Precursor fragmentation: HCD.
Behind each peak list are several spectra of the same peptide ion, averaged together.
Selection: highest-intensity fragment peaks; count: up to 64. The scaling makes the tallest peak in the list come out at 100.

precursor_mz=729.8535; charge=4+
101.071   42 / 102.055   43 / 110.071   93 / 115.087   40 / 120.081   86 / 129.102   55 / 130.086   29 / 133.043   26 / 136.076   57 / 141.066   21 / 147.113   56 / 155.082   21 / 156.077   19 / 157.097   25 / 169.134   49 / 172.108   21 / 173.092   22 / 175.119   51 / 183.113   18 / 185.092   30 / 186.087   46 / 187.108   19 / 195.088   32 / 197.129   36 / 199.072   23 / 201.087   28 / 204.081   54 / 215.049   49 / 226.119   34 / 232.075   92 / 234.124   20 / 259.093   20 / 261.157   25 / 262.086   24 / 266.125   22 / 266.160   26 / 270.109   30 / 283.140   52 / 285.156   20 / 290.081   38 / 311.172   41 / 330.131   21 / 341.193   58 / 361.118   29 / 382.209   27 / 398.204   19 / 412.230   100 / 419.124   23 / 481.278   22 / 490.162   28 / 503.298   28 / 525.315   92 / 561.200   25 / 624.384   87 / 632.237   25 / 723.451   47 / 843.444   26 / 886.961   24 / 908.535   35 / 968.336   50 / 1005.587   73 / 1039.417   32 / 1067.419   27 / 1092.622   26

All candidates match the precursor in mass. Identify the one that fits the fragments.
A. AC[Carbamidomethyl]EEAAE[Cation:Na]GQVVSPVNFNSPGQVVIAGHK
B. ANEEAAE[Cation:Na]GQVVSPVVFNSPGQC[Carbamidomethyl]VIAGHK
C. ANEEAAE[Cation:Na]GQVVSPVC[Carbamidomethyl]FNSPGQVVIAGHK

Option A. In terms of matched b and y ions, the counts are 17 for A, 6 for B and 11 for C.

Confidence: very high, 99%
Explained peaks: y1 at 147.113, y3 at 341.193, y4 at 412.230, y5 at 525.315, y6 at 624.384, y7 at 723.451, y9 at 908.535, y10 at 1005.587, y10^2 at 503.298, y11 at 1092.622, b2 at 232.075, b3 at 361.118, b4 at 490.162, b5 at 561.200, b6 at 632.237, b9 at 968.336, b10 at 1067.419, y1-H2O at 129.102, y1-NH3 at 130.086, y2-H2O at 266.160, a2 at 204.081, a10 at 1039.417, int PG at 155.082, int SP-CO at 157.097, int PV-CO at 169.134, int EA-CO at 173.092, int SP at 185.092, int GQ at 186.087, int VS at 187.108, int GH at 195.088, int PV at 197.129, int EA at 201.087, int EE at 259.093, int C[Carbamidomethyl]E-CO at 262.086, int AGH at 266.125, int PGQ at 283.140, int GQV at 285.156, int C[Carbamidomethyl]E at 290.081, int PVN at 311.172, int EEA at 330.131, int PGQV at 382.209, int SPVN at 398.204, int C[Carbamidomethyl]EE at 419.124, int PGQVV at 481.278, immonium Q at 101.071, immonium E at 102.055, immonium H at 110.071, immonium F at 120.081, immonium C(cam) at 133.043